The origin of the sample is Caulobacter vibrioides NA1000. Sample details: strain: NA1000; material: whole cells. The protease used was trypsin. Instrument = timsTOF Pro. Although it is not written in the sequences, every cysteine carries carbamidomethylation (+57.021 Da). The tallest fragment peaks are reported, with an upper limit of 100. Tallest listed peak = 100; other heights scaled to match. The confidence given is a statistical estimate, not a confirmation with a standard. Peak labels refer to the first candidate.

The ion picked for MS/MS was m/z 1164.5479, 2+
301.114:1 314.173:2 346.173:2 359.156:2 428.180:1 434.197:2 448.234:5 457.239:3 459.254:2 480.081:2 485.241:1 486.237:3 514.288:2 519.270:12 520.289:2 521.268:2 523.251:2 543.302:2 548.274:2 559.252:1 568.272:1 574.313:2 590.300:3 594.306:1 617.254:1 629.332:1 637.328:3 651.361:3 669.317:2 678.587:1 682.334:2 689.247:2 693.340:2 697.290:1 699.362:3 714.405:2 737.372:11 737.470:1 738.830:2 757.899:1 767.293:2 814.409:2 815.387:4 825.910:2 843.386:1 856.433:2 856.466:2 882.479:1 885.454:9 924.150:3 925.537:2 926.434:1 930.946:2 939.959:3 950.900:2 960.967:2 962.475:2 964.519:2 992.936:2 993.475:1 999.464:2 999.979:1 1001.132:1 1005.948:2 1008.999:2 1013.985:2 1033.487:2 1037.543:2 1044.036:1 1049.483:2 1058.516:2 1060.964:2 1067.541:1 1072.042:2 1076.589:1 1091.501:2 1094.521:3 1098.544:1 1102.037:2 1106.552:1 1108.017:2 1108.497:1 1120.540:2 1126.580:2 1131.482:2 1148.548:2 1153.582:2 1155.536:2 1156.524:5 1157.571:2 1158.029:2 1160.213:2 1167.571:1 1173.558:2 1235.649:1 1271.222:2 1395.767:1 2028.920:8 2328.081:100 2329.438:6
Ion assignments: {"448.23": "y3", "457.24": "a5", "485.24": "b5", "519.27": "y4", "568.27": "b6-18", "590.30": "y5", "682.33": "b7-17", "699.36": "b7", "737.37": "y6", "814.41": "b8", "1005.95": "y18-18^2", "1108.02": "y20^2", "1126.58": "y9", "1131.48": "b11", "1155.54": "prec-18^2", "2028.92": "y18", "2328.08": "prec"}
Sequence: LADGQTLDDSDAELFFAACLR
Match probability: 0.99
Precursor error: +3.1 ppm; Share of listed intensity explained: 50%; Bond coverage: 11 of 20; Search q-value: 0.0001; Measured neutral mass: 2327.081 Da; Residues the ladder does not order: A2-D3, G4-Q5, T6-L7, D9-D11, E13-F15, C19-R21